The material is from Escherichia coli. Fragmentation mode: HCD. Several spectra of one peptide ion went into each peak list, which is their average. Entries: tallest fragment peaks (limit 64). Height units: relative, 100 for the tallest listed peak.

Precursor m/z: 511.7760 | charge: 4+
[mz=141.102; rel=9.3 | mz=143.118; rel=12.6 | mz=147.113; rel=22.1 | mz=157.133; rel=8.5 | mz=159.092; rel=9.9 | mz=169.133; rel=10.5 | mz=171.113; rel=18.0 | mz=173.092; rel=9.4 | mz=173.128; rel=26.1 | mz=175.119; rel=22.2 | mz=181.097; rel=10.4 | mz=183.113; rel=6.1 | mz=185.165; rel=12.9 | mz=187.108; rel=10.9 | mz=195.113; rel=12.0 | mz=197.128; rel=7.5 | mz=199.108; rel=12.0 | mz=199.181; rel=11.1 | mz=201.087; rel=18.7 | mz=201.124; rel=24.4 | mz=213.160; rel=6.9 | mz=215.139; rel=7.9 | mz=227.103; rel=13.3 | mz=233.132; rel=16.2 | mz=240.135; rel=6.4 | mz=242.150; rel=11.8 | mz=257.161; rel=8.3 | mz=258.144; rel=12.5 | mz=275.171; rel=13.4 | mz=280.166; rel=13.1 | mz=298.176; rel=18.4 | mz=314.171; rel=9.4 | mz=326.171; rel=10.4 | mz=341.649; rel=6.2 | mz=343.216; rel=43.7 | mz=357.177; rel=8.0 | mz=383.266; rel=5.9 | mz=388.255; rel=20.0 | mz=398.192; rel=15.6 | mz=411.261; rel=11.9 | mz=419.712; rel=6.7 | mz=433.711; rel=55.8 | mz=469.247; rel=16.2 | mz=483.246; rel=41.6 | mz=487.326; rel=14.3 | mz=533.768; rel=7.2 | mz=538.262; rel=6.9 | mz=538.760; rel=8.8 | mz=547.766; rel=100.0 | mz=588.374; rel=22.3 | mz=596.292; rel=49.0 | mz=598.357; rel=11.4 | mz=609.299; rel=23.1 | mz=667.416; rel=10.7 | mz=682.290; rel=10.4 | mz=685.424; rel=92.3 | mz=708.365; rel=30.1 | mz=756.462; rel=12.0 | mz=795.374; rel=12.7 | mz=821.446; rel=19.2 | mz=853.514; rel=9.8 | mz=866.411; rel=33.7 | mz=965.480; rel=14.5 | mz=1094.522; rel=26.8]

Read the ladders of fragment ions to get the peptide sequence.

Neutral mass 2043.075 Da (precursor m/z 511.7760, 4+).

y ladder, read from the C-terminal end, beginning with water plus a proton (19.018):
y1 147.113: +128.095 = K
y2 275.171: +128.058 = Q
y3 388.255: +113.084 = L/I
y4 487.326: +99.071 = V
y5 588.374: +101.048 = T
y6 685.424: +97.050 = P
y7 756.462: +71.038 = A
y8 853.514: +97.052 = P
The whole peptide (MH+) lies 1190.57 above the last y ion, matching an unresolved gap

b series, reading in from the N-terminus, initial value a proton (1.007):
b ion 682.290: +681.283 = an unresolved gap
b ion 795.374: +113.084 = L/I
b ion 866.411: +71.037 = A
b ion 965.480: +99.069 = V
b ion 1094.522: +129.042 = E

Joining the ladders at b 1094.522 and y 853.514: 97.05 = P

So far the sequence reads <gap 681.283>LAVEPPAPTVLQK, with masses in place of the unread parts. Leu and Ile weigh the same, so both are written L.

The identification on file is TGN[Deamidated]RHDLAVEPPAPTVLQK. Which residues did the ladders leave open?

TGN[Deamidated]RHD accounts for the 681.283 gap (calc. 681.283).
Calculated mass 2043.075 Da; observed 2043.075 Da.

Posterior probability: 0.99
Explained peaks: 143.12 int AV-CO, 147.11 y1, 171.11 int AV, 173.13 int TV-CO, 181.10 int PT-H2O, 183.11 int TV-H2O, 185.17 int VL-CO, 195.11 int PP, 199.11 int PT, 201.12 int TV, 213.16 int VL, 227.10 int EP, 242.15 int LQ, 257.16 y2-H2O, 258.14 y2-NH3, 275.17 y2, 280.17 int PTV-H2O, 298.18 int PTV, 326.17 int VEP, 341.65 b6^2, 343.22 y6^2, 388.26 y3, 398.19 b7^2, 411.26 int PTVL, 433.71 b8^2, 483.25 b9^2, 487.33 y4, 538.76 b10-H2O^2, 547.77 b10^2, 588.37 y5, 596.29 b11^2, 667.42 y6-H2O, 682.29 b6, 685.42 y6, 756.46 y7, 795.37 b7, 853.51 y8, 866.41 b8, 965.48 b9, 1094.52 b10